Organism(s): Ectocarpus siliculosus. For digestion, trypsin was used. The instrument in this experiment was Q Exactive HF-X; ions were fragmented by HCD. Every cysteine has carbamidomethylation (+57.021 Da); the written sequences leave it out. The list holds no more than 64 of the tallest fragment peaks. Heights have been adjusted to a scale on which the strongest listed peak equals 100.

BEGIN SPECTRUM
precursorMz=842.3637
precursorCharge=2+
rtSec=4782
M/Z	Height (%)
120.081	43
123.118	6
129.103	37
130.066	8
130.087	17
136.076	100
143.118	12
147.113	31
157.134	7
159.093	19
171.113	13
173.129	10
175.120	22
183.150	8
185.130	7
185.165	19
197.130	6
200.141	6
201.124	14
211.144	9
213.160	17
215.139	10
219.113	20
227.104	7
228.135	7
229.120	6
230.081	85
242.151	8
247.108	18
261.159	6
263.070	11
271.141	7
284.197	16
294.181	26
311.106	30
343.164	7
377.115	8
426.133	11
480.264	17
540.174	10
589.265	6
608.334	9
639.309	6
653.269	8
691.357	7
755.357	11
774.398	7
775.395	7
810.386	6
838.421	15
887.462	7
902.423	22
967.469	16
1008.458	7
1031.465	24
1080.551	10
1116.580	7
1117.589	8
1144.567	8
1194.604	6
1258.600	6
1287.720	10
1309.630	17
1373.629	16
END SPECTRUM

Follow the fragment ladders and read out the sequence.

Precursor m/z 842.3637 at 2+ works out to 1682.713 Da neutral mass.

The y ladder begins at 19.018 (water plus a proton) and is read from the C-terminus:
y1 147.113: +128.095 = K
y2 294.181: +147.068 = F
y3 480.264: +186.083 = W
y5 755.357: +275.093 = a gap, perhaps M(+15.99) + Q
y6 902.423: +147.066 = F
y7 1031.465: +129.042 = E
y8 1144.567: +113.102 = L/I
y9 1258.600: +114.033 = N
y10 1373.629: +115.029 = D
Remaining mass between the last y ion and MH+: 310.09 = a gap, perhaps M(+15.99) + Y

b ions in order from the N-terminus, measured from a proton (1.007):
b2 311.106: +310.099 = a gap, perhaps M(+15.99) + Y
b3 426.133: +115.027 = D
b4 540.174: +114.041 = N
b5 653.269: +113.095 = L/I

What the steps support is {310.099}DNLEF{275.093}WFK; they leave the rest open. Each L may be isoleucine.

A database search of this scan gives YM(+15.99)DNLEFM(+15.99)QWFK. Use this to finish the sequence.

310.099 Da is YM(+15.99), whose residues add up to 310.099.
275.093 Da is M(+15.99)Q, whose residues add up to 275.094.
Its calculated mass is 1682.711 Da, and the precursor gives 1682.713.

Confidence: 0.99
Ions assigned: Imm-Y at 136.076; Imm-F at 120.081; y1-H2O at 129.103; y1 at 147.113; b2 at 311.106; y2 at 294.181; y7 at 1031.465; y6 at 902.423; Imm-W at 159.093; b2-CH4SO at 247.108; y3 at 480.264; y1-NH3 at 130.087; y10-CH4SO at 1309.630; y7-CH4SO at 967.469; y10 at 1373.629; y6-CH4SO at 838.421; y5 at 755.357; internal M(+15.99)D at 263.070; b3 at 426.133; y8-CH4SO at 1080.551; b4 at 540.174; y8 at 1144.567; internal M(+15.99)DN at 377.115; b5 at 653.269; internal NL at 228.135; y5-CH4SO at 691.357; internal DNL at 343.164; internal NL-CO at 200.141; y9 at 1258.600; b5-CH4SO at 589.265